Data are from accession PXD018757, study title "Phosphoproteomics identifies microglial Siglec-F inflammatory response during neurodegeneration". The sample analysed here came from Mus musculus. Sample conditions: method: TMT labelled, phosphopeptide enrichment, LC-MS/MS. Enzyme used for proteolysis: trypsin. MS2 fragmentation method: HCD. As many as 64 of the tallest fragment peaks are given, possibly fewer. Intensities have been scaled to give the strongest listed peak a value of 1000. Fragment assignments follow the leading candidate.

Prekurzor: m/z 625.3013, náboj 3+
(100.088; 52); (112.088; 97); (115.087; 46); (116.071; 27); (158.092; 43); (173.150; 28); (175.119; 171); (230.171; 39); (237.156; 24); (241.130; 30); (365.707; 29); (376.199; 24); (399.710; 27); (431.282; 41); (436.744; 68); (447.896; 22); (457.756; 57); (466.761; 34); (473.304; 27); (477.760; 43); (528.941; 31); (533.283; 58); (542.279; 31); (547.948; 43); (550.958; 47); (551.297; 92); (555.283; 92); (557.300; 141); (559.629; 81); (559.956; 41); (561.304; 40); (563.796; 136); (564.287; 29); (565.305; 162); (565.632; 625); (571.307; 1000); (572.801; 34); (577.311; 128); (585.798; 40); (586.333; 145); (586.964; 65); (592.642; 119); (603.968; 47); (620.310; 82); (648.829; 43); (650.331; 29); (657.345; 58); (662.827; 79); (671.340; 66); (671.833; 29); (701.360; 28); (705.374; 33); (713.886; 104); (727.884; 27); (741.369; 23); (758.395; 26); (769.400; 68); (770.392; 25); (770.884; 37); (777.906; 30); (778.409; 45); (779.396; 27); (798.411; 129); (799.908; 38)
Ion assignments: [(175.119, "y1"), (650.331, "y5"), (473.304, "b2"), (237.156, "b2 2+"), (158.092, "y1-NH3"), (586.333, "y5-CH4SO"), (701.360, "y6-CH4SO"), (798.411, "y7-CH4SO"), (758.395, "b5-H3PO4"), (457.756, "b6-H3PO4 2+"), (563.796, "b8-H3PO4 2+"), (671.340, "b10-H3PO4 2+"), (727.884, "b11-H3PO4 2+"), (592.642, "parent-H3PO4 3+"), (603.968, "parent-CH4SO 3+"), (112.088, "Imm-R-NH3"), (230.171, "whole tag")]
ID: (+229.16)-SRS(+79.97)SERPDTNLM(+15.99)R [55%]; alternatively (+229.16)-SRSS(+79.97)ERPDTNLM(+15.99)R [35%]; alternatively anything else [10%]
The fragments leave the site open.
From protein: Regulating synaptic membrane exocytosis 2 (Rims2, D9HP81)
Location: 1095-1107
Taxon: Mus musculus
Precursor neutral mass: 1872.882 Da